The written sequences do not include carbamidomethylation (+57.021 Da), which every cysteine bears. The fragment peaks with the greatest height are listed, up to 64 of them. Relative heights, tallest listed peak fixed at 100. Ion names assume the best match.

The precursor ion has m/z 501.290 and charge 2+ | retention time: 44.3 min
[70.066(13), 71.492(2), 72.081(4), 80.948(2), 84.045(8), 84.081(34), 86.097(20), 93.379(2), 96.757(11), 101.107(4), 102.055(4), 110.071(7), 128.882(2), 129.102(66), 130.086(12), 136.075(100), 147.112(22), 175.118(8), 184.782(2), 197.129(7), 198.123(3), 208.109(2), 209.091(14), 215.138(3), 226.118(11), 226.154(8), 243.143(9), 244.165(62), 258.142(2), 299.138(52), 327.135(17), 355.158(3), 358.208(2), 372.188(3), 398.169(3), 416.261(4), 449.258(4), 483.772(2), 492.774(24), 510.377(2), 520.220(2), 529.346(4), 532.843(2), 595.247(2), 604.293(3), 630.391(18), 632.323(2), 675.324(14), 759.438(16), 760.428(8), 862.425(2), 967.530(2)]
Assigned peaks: y1 +R 175.12, y4 +AAV 416.26, y5 +I 529.35, y6 +T 630.39, y7 +E 759.44, b2 +NK 243.14, b3 +E 372.19, b2-NH3 226.12, b3-NH3 355.16, parent-NH3^2 492.77, immonium V 72.08, immonium E-H2O 84.05, immonium K-NH3 84.08, immonium L/I 86.10, immonium K 101.11, immonium E 102.06
Plausible peptides:
#1 NKETIAAVR, 98%
Modifications: none | Calculated monoisotopic mass: 1000.5665 Da | Bond coverage: 5 of 8 | Precursor neutral mass: 1000.565 Da | Order not shown by the fragments: N1-K2, A6-V8

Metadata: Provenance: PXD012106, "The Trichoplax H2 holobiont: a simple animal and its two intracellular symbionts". Sample source (organism): Trichoplax sp. H2. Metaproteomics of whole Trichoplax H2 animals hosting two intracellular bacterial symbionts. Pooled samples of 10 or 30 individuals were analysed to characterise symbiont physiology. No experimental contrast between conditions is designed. Recorded for this sample: material: whole animals. Proteins were digested with trypsin. Measured on Q Exactive (HCD).